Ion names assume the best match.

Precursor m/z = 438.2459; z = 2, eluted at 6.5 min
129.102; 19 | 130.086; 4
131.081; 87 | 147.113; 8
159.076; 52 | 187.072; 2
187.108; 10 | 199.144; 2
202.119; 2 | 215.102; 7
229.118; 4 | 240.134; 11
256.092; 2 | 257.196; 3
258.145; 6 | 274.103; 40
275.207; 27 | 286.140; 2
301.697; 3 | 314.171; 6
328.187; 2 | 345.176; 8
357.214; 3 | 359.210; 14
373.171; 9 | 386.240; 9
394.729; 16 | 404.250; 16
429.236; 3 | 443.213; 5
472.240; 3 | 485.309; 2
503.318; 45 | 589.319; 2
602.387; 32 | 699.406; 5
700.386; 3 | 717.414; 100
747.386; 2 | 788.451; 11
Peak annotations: 717.41 y(6) | 131.08 a(2) | 159.08 b(2) | 503.32 y(4) | 274.10 b(3) | 602.39 y(5) | 275.21 y(2) | 129.10 y(1)-H2O | 394.73 y(7)(2+) | 404.25 y(3) | 359.21 y(6)(2+) | 788.45 y(7) | 240.13 internal-EK-H2O | 187.11 internal-DV-CO | 373.17 b(4) | 386.24 y(3)-H2O | 345.18 a(4) | 147.11 y(1) | 215.10 internal-DV | 258.15 internal-EK | 314.17 internal-DVV | 443.21 internal-DVVE | 699.41 y(6)-H2O | 130.09 y(1)-NH3 | 229.12 internal-VE | 301.70 y(5)(2+) | 257.20 y(2)-H2O | 357.21 internal-VEK | 700.39 y(6)-NH3 | 472.24 b(5) | 429.24 parent-H2O(2+) | 485.31 y(4)-H2O | 187.07 internal-AD | 286.14 internal-ADV | 199.14 internal-VV | 328.19 internal-VVE | 256.09 b(3)-H2O
Sequence: SADVVEKK - 99%
Theoretical neutral mass: 874.4760 Da; Error: +1.4 ppm; Explained intensity: 99%; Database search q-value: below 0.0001; From protein: Glycosyl hydrolase family 109 protein 1 (Amuc_0017, B2UL75); Location: 115-122; Taxon: Akkermansia muciniphila; Observed mass: 874.477 Da; Order taken from the database: none

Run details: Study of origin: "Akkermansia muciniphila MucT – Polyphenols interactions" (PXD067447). Organism(s): Akkermansia muciniphila ATCC BAA-835. Protease: trypsin. Instrument: Orbitrap Exploris 480; fragmentation: HCD.